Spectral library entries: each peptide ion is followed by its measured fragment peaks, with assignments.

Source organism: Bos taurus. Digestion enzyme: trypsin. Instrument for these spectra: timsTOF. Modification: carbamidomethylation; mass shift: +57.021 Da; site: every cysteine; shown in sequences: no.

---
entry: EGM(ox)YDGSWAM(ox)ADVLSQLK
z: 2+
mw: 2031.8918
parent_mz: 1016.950
productMz: [316.0930,334.1108,388.2578,397.2408,475.2843,479.1669,480.1643,488.2851,510.3206,552.1838,554.2671,559.2361,588.3494,588.3683,594.1782,612.1992,635.6079,645.5125,656.3181,687.4395,694.3494,703.3580,710.2342,713.4142,721.3513,732.4043,738.2360,789.3811,802.4559,850.3987,861.4205,873.4978,873.9054,883.4949,889.4751,893.7328,895.9031,901.5526,903.4633,910.4485,921.6370,924.3043,931.3547,933.9733,935.4281,939.4718,953.9626,960.5072,967.4454,984.9534,985.4990,1007.5093,1008.9204,1009.4442,1013.3666,1019.0065,1021.5152,1058.5801,1091.5742,1278.6602,1431.7098,2032.0748,2032.9200,2034.9124]
i: [7,7,10,6,25,6,8,7,6,7,5,5,6,22,33,9,5,7,5,7,7,6,5,6,6,32,11,6,11,6,6,18,12,7,6,6,5,6,6,8,6,8,5,7,11,12,8,7,7,21,8,5,10,9,8,5,8,5,9,10,5,40,100,47]
label: ["b3-H2O","b3","y3",null,"y4","b4-H2O",null,null,null,null,null,null,null,"y5","b5-H2O","b5",null,null,null,"y6",null,null,null,null,null,null,"b7-H2O",null,"y7","y15++",null,"y8",null,null,null,null,null,null,null,null,null,"b8-H2O",null,null,null,null,null,null,null,"precursor-CH4SO++",null,null,null,null,"b9",null,null,null,"y10",null,null,null,null,null]
Reliability: 99%

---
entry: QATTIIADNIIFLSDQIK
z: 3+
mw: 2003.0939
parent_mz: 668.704
productMz: [233.1660,257.1299,284.0858,301.1119,318.1375,324.0835,329.1836,331.1639,349.1455,367.1562,367.1780,370.2507,384.1735,386.2292,388.2564,402.2049,433.7235,444.2059,451.2704,459.2214,462.2720,479.2567,480.2397,482.2799,487.2839,497.2623,498.2532,503.2766,515.2762,527.2822,542.2888,571.3374,577.8195,578.4236,583.3440,584.3422,590.3116,591.2790,600.3743,610.3444,612.3357,628.3326,628.3574,677.3613,699.3933,700.4062,703.3920,726.4517,737.4113,797.4175,798.3655,814.4251,832.4461,850.4593,868.4274,910.4551,928.4694,947.5281,954.3757,963.5405,996.5456,1013.5535,1023.5290,1041.5559]
i: [8,4,4,3,3,3,4,4,3,10,3,3,7,4,6,6,4,4,4,3,3,3,7,3,5,8,8,4,14,4,6,3,4,3,3,8,54,6,4,33,3,3,23,8,4,5,52,4,7,5,5,24,6,100,4,17,22,3,3,50,14,7,14,4]
label: [null,null,null,"int(ADN)",null,null,null,null,null,null,null,null,null,null,"y3","b4",null,"int(LSDQ)",null,null,null,null,null,"y8++","a5","b5-H2O","b5-NH3","y4","b5",null,null,null,null,null,null,null,"y5",null,null,"b6-H2O",null,null,"b6",null,"b7",null,"y6",null,null,"b8-NH3",null,"b8","y7-H2O","y7",null,"b9-H2O","b9",null,null,"y8",null,"a10","b10-H2O","b10"]
Reliability: 99%